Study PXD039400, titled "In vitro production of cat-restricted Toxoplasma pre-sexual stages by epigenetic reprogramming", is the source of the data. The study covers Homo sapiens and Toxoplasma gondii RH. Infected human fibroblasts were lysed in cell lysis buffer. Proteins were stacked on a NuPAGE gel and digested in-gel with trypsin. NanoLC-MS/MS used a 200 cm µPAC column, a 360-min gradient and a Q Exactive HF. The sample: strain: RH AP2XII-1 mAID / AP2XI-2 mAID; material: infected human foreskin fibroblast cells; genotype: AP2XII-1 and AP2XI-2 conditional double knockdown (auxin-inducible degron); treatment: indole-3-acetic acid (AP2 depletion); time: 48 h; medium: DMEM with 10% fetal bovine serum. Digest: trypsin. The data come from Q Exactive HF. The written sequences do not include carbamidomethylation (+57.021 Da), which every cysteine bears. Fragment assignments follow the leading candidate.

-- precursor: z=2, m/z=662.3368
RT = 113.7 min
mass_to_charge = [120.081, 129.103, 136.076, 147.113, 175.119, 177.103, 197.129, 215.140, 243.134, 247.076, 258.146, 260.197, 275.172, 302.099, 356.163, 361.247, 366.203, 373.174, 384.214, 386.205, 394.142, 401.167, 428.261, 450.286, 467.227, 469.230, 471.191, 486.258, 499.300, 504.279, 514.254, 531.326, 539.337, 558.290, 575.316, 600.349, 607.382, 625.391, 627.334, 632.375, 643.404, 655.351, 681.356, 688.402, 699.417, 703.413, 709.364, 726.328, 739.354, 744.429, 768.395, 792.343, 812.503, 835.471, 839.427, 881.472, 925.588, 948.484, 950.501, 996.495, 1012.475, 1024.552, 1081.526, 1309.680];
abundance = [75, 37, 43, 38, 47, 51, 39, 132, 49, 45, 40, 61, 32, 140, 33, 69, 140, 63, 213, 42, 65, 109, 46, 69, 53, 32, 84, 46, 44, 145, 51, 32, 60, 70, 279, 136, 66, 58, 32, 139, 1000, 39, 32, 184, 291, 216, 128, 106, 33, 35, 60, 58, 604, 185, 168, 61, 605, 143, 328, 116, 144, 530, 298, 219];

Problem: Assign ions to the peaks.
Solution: 120.08 is F immonium, 129.10 is y1-H2O+, 147.11 is y1+, 215.14 is a2+, 243.13 is b2+, 258.15 is y2-NH3+, 275.17 is y2+, 356.16 is b3-H2O+, 386.21 is y3-NH3+, 394.14 is MDF internal, 471.19 is b4-H2O+, 504.28 is y4+, 558.29 is y5-NH3+, 575.32 is y5+, 688.40 is y6+, 835.47 is y7+, 950.50 is y8+

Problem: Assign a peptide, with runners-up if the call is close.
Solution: EIMDFIATQQK (near certain)

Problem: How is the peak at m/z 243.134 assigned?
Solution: The signal at m/z 243.134 is annotated b2+: the first 2 residues (EI), charge 1+.

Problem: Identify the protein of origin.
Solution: RING-type E3 ubiquitin transferase (BN1205_079755, V5BD48, Toxoplasma gondii), residues 1074 to 1084.

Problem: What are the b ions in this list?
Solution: b2.